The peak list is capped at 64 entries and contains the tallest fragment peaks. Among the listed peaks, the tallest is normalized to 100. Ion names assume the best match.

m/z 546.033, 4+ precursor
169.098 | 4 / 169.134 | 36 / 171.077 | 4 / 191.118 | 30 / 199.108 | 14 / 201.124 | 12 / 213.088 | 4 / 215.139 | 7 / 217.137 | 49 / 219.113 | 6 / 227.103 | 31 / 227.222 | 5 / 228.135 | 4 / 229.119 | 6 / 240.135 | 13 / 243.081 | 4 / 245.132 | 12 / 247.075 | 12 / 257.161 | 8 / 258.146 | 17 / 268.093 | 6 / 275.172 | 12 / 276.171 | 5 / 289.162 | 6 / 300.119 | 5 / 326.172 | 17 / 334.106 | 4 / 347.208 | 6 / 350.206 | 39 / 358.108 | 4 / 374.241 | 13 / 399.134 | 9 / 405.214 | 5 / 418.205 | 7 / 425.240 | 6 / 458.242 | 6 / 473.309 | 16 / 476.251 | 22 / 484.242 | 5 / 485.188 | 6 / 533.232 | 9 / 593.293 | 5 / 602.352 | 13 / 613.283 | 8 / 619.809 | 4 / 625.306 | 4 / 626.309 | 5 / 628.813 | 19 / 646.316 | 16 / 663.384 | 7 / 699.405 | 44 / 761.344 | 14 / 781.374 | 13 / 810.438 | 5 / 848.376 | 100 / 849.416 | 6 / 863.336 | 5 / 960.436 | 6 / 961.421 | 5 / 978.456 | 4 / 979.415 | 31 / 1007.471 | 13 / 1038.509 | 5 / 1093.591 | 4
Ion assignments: {"y2": 275.172, "y3": 374.241, "y4": 473.309, "y5": 602.352, "y6": 699.405, "y6^2+": 350.206, "y10": 1093.591, "b2": 219.113, "b3": 347.208, "b4": 476.251, "b8": 960.436, "b10^2+": 593.293, "b11^2+": 628.813, "y2-H2O": 257.161, "y2-NH3": 258.146, "y7-H2O": 810.438, "b4-H2O": 458.242, "b11-H2O^2+": 619.809, "a2": 191.118, "int. PEV": 326.172, "int. FKE": 405.214, "int. PEVV": 425.240, "int. KEPE": 484.242, "int. EPEE": 485.188, "int. PEEEK": 613.283}
Suggested sequence: AFKEPEEEKPAPEPEVVQK
Match confidence: 0.99
Modified residues: none
Molecular formula: C98H153N23O33
Theoretical neutral mass: 2180.1001 Da
Bond coverage: 12 of 18
Protein: Eukaryotic translation initiation factor 4 gamma 1a isoform X1 (eif4g1a, A0A8M3B020)
Location: 572-590
Observed mass: 2180.103 Da
Residues the ladder does not order: A1-F2, P5-E8, P12-E13, Q18-K19

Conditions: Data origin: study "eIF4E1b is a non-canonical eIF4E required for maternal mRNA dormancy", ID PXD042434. Organism(s): Danio rerio. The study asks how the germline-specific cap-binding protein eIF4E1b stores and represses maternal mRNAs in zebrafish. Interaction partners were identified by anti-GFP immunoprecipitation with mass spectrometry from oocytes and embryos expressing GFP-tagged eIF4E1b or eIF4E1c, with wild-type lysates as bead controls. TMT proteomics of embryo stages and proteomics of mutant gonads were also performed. Protease used: trypsin. Fragmentation by HCD.